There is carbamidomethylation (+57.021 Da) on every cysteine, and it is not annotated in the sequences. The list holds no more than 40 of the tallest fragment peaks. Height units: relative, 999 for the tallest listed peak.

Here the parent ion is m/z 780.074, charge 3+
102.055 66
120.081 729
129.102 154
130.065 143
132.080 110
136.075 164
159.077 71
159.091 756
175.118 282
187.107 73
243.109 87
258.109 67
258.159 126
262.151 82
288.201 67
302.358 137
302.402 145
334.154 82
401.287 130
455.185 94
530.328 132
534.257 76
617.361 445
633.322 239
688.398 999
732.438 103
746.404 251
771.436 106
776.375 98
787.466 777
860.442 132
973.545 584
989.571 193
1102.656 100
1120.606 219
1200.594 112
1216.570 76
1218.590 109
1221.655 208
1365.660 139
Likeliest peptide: KFEEVINQETFWVASEILR (prob. 0.99)
Calculated mass: 2337.2005 Da; Matched intensity: 81%; Bond coverage: 14 of 18; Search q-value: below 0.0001; Order not shown by the fragments: K1-E4, Q8-E9
Ions assigned:
175.118  y1
288.201  y2
401.287  y3
530.328  y4
617.361  y5
688.398  y6
787.466  y7
973.545  y8
1120.606  y9
1221.655  y10
534.257  b4
633.322  b5
746.404  b6
860.442  b7
1218.590  b10
1365.660  b11
776.375  b12++
258.159  b2-H2O
1200.594  b10-H2O
159.077  AS internal
243.109  NQ internal
258.109  QE internal
334.154  FW internal
102.055  imm. E
120.081  imm. F
159.091  imm. W

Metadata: Species listed for the study: Mus musculus and Rattus norvegicus. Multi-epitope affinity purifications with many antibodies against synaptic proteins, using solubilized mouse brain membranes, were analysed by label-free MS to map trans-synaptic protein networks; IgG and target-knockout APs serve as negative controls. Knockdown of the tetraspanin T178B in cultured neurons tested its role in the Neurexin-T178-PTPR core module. Conditions of this sample: material: brain membrane fraction; treatment: none (input membranes); method: Q Exactive HF-X, HCD top25. Proteolysis was carried out with trypsin. The technique used to fragment the peptides was HCD.